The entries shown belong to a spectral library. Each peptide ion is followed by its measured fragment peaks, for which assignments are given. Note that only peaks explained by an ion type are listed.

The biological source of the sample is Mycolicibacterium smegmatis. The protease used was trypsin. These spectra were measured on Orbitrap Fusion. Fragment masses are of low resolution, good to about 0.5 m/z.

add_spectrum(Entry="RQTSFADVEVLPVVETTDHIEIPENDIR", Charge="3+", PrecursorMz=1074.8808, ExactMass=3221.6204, mz_array=[175.19, 237.15, 288.22, 453.21, 500.27, 517.86, 567.46, 726.46, 743.42, 744.38, 776.97, 806.40, 807.50, 856.50, 857.46, 985.61, 986.59, 989.22, 1034.49, 1035.65, 1098.65, 1119.88, 1133.56, 1184.37, 1218.67, 1235.64, 1246.65, 1247.67], intensity_array=[368, 278, 999, 124, 136, 211, 157, 113, 566, 184, 122, 382, 141, 169, 114, 338, 195, 170, 265, 215, 186, 118, 215, 385, 152, 188, 373, 255], annotation=["y1+", "b4++", "y2+", "b8++", "y4-NH3+", "b9++", "b10++", "y12++ or y6-NH3+", "y6+", "y6+ iso1", "y13++", "b7+", "b7+ iso1", "y7+", "y7+ iso1", "y8+", "y8+ iso1", "y17++", "b9+", "b9+ iso1", "y9+", "b20++", "b10+", "b21++", "y10-NH3+ or a11+", "y10+", "b11+", "b11+ iso1"])
Estimated probability: 99%

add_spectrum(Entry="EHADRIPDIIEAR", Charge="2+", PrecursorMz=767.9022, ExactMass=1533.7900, mz_array=[157.08, 175.14, 246.19, 267.21, 541.90, 591.32, 601.37, 602.47, 703.31, 704.31, 759.17, 813.52, 934.47, 1082.54, 1289.71], intensity_array=[151, 945, 397, 236, 293, 145, 340, 163, 484, 493, 999, 250, 307, 269, 267], annotation=["y1-H2O+", "y1+", "y2+", "b2+", "y9++", "b5-H2O+", "y5+", "y5+ iso1", "y12++", "b6-H2O+", "p-H2O++", "y7+", "b8+", "y9+", "b11+"])
Estimated probability: 90%
Could also be: NPEIVATAHAQLDR (confidence 5%)

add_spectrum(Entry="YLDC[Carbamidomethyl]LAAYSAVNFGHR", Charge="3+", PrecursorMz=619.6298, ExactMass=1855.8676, mz_array=[136.13, 175.08, 249.21, 516.28, 630.40, 729.37, 800.50, 887.42, 1050.54, 1121.56, 1192.56], intensity_array=[999, 261, 432, 173, 260, 194, 177, 317, 266, 167, 121], annotation=["immonium Y", "y1+", "a2+", "y4+", "y5+", "y6+", "y7+", "y8+", "y9+", "y10+", "y11+"])
Estimated probability: 99%